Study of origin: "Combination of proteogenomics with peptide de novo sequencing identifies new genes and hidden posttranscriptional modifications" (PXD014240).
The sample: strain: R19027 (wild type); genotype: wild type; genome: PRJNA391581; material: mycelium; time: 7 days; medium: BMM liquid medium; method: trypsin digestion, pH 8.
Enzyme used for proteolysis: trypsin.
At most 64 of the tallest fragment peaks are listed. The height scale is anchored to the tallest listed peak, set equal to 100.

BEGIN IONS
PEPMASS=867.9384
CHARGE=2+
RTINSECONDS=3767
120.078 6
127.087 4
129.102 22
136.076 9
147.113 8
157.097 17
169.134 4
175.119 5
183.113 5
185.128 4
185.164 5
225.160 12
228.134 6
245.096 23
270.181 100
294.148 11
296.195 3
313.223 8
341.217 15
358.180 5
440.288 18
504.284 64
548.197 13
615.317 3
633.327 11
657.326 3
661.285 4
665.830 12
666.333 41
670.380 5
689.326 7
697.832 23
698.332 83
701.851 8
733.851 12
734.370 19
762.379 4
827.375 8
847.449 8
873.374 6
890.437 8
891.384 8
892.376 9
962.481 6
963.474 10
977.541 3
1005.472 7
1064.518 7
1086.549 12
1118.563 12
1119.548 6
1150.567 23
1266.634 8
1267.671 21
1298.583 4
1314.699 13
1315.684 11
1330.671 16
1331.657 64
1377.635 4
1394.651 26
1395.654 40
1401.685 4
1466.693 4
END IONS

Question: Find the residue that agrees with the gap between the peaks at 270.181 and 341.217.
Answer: Delta = 71.036; match: alanine (A) (residue mass 71.037).

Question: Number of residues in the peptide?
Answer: It has 16 residues.

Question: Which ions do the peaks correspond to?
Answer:
m/z 147.113: y1
m/z 294.148: y2
m/z 504.284: y4
m/z 633.327: y5
m/z 734.370: y6
m/z 847.449: y7
m/z 962.481: y8
m/z 1150.567: y10
m/z 1394.651: y12
m/z 697.832: y12++
m/z 157.097: b2
m/z 270.181: b3
m/z 341.217: b4
m/z 440.288: y4-CH4SO
m/z 615.317: y5-H2O
m/z 670.380: y6-CH4SO
m/z 1377.635: y12-NH3
m/z 665.830: y12-CH4SO++
m/z 689.326: y12-NH3++
m/z 1401.685: y13-CH4SO
m/z 129.102: a2
m/z 313.223: a4
m/z 358.180: int(PLM[Oxidation])
m/z 548.197: int(PM[Oxidation]STD)
m/z 661.285: int(PM[Oxidation]STDI)
m/z 1395.654: y12 isotope

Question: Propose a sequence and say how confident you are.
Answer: GVLAPM[Oxidation]STDITEPLM[Oxidation]K, probability 0.99

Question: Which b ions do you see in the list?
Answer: b2, b3 and b4.

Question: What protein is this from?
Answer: Saccharopine dehydrogenase [NADP(+), L-glutamate-forming] (SMACR_02595, A0A8S9A061), residues 409 to 424.

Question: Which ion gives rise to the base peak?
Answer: What appears at m/z 270.181 is b3, namely the first 3 residues (GVL), charge 1+.

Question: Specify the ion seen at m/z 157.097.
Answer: At m/z 157.097: b2, corresponding to the first 2 residues (GV), charge 1+.